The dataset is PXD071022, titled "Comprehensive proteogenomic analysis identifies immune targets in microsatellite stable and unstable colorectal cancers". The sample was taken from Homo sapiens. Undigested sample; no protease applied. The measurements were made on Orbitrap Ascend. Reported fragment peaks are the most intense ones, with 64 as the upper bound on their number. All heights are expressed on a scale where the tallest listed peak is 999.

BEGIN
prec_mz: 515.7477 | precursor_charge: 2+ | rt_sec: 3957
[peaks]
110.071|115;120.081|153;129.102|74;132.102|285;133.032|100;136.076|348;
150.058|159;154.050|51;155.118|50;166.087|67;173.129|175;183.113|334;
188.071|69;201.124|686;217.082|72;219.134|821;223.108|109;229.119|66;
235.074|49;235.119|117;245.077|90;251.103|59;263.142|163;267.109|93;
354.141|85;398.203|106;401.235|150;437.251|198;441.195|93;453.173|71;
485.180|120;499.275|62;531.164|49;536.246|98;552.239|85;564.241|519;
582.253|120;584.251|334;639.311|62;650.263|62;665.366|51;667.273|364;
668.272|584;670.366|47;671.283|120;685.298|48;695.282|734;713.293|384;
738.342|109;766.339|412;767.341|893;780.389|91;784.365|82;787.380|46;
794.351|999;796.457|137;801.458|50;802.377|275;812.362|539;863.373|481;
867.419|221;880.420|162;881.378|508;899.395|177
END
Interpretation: EVTDHMVSL, probability 0.99
Mods: none
Source protein: G-protein coupled receptor 39 (GPR39, O43194)
Precursor neutral mass: 1029.481 Da
Residues the ladder does not order: E1-V2, T3-H5
Identified fragments: 132.102 y1 +L | 219.134 y2 +S | 802.377 y7 | 229.119 b2 +EV | 582.253 b5 +TDH | 713.293 b6 +M | 812.362 b7 +V | 899.395 b8 +S | 784.365 y7-H2O | 564.241 b5-H2O | 695.282 b6-H2O | 794.351 b7-H2O | 881.378 b8-H2O | 441.195 b8-H2O++ | 201.124 a2 | 685.298 a6 | 217.082 TD internal | 354.141 TDH internal | 485.180 TDHM internal | 110.071 immonium H
Further peaks fit a co-eluting peptide: HEADVDVLM, charge 2, m/z 514.74; its peaks: 150.058 y1 | 263.142 y2 | 267.109 b2 | 453.173 b4 | 552.239 b5 | 667.273 b6 | 766.339 b7